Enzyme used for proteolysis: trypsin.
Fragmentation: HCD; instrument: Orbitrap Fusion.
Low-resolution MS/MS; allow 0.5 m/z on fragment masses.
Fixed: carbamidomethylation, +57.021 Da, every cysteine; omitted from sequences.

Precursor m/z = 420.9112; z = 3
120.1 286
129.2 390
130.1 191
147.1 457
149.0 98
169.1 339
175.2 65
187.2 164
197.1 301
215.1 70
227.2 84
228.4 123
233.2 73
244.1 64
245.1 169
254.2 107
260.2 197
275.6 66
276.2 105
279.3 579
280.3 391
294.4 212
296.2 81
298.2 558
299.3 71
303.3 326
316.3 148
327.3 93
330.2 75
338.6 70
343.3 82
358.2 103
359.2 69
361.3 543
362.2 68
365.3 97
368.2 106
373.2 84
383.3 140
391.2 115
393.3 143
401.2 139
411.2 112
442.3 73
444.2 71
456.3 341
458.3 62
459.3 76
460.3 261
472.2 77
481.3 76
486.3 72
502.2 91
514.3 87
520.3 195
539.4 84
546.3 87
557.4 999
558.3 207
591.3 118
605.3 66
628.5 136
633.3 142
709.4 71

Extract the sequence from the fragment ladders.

Converting the precursor at m/z 420.9112 (3+) to neutral mass gives 1259.712 Da.

The y ladder begins at 19.018 (water plus a proton) and is read from the C-terminus:
y1 147.1: +128.1 = K/Q
y2 260.2: +113.1 = L/I
y3 361.3: +101.1 = T
y4 460.3: +99.0 = V
y6 628.5: +168.2 = a gap consistent with A + P
Whole peptide (MH+) minus the last y ion: 632.2 = a stretch that the mass alone does not identify

Reading from the N-terminal end, the b series starts at a proton (1.007):
b2 276.2: +275.2 = a gap consistent with C(+57.02) + D, or F + K/Q, or K/Q + M(+15.99)
b3 391.2: +115.0 = D
b4 520.3: +129.1 = E
b5 633.3: +113.0 = L/I

Reading, N- to C-terminus: {275.2}DEL{168.2}VTL(K/Q) (unresolved stretches are given as masses). Each L may be isoleucine.

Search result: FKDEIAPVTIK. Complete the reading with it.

The gap of 275.2 is FK, calculated 275.163.
The gap of 168.2 is AP, calculated 168.090.
Peptide mass: 1259.713 Da (calculated).

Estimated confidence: 99%
Peak labels: 120.1 [imm. F], 129.2 [y(1)-H2O+], 147.1 [y(1)+], 260.2 [y(2)+], 276.2 [b(2)+], 279.3 [y(5)++], 361.3 [y(3)+], 373.2 [b(3)-H2O+], 391.2 [b(3)+], 401.2 [b(7)++], 460.3 [y(4)+], 502.2 [b(4)-H2O+], 520.3 [b(4)+], 539.4 [y(5)-H2O+], 557.4 [y(5)+ or y(10)++], 628.5 [y(6)+], 633.3 [b(5)+]